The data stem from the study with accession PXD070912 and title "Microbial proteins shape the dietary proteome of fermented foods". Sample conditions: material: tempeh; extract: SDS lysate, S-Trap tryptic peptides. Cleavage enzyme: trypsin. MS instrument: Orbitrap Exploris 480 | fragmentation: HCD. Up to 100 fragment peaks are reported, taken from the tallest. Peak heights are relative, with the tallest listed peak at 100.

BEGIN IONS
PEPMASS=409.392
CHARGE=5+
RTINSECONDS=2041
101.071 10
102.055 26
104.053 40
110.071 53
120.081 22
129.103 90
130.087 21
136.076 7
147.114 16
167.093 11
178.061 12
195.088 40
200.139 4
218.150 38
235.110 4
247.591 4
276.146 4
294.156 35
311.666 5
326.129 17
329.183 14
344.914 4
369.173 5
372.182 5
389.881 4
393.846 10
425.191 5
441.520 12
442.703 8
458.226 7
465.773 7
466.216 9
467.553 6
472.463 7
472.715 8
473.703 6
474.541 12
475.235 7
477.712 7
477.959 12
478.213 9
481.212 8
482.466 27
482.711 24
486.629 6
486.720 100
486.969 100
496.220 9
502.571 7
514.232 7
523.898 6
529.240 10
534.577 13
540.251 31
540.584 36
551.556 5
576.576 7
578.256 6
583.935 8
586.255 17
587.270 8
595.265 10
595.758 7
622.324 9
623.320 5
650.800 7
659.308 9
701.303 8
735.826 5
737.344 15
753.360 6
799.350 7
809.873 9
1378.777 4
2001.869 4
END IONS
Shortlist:
  VGHMP[+15.9949]STKEEGHDFQEAK	80%
  VGHM[+15.9949]PSTKEEGHDFQEAK	15%
The doubt is over which residue is modified.
Annotated peaks, assuming the first: 101.071 (Q immonium), 102.055 (E immonium), 104.053 (M immonium), 110.071 (H immonium), 120.081 (F immonium), 129.103 (a2), 130.087 (y1-NH3), 147.114 (y1), 167.093 (internal GH-CO), 195.088 (internal GH), 200.139 (y2-H2O), 218.150 (y2), 276.146 (b3-H2O), 294.156 (b3), 311.666 (y5^2), 326.129 (internal GHM), 329.183 (y3-H2O), 369.173 (y6^2), 425.191 (b4), 458.226 (y4-NH3), 466.216 (y8^2), 474.541 (b13^3), 502.571 (y13^3), 540.251 (y14^3), 540.584 (y14^3 13C), 583.935 (y15^3), 586.255 (y10-H2O^2), 595.265 (y10^2), 622.324 (y5), 650.800 (y11-NH3^2), 659.308 (y11^2), 737.344 (y6), 753.360 (y13^2), 809.873 (y14^2)